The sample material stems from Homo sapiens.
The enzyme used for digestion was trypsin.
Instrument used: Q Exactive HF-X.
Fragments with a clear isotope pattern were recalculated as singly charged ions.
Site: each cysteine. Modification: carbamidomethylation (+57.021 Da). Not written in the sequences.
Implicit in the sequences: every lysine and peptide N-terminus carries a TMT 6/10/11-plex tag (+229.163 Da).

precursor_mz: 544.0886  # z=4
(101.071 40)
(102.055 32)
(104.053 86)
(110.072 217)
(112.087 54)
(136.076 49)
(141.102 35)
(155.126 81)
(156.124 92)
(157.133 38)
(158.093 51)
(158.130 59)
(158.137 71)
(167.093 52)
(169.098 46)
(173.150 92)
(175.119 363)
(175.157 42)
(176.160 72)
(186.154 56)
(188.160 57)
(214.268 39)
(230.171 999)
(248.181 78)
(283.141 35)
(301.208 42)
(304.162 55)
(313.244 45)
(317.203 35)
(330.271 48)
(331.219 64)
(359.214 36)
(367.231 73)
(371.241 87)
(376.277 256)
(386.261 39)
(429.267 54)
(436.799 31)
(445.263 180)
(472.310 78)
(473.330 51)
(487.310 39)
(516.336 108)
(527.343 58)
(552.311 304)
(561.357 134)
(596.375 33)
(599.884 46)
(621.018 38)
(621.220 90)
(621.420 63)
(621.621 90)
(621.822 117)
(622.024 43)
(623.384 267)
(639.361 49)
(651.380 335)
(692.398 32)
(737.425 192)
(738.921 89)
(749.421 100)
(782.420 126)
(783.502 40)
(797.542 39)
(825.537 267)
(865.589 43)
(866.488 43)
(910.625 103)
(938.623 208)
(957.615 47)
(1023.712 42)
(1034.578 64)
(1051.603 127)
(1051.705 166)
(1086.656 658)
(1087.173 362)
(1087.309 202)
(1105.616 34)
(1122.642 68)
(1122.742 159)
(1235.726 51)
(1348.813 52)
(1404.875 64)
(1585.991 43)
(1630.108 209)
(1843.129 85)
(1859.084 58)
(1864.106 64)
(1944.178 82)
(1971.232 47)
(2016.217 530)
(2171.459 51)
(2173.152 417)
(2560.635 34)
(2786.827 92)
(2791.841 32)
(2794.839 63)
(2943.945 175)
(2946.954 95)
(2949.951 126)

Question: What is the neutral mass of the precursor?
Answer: Mass (neutral) 2172.325 Da, computed as (m/z − 1.00728) × 4.

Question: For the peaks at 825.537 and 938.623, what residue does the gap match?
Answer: Peak-to-peak difference 113.086; matches leucine or isoleucine (L/I), residue mass 113.084.

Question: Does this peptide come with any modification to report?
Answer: Modifications to report: none.

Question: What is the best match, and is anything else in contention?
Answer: THKIIAPANLERPVR
Reliability: 0.99

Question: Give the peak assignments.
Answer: 175.119 (y1) | 371.241 (y3) | 527.343 (y4) | 1051.603 (y9) | 1122.642 (y10) | 1235.726 (y11) | 1348.813 (y12) | 1843.129 (y14) | 331.219 (b1) | 825.537 (b3) | 938.623 (b4) | 1051.705 (b5) | 1122.742 (b6) | 1404.875 (b9) | 158.093 (y1-NH3) | 639.361 (y5-NH3) | 866.488 (y7-NH3) | 1034.578 (y9-NH3) | 1105.616 (y10-NH3) | 797.542 (a3) | 910.625 (a4) | 1023.712 (a5) | 1087.173 (p++) | 283.141 (int PAN) | 102.055 (imm E) | 110.072 (imm H) | 112.087 (imm R-NH3) | 230.171 (intact tag)

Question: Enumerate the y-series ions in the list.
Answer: y1, y3, y4, y9, y10, y11, y12 and y14.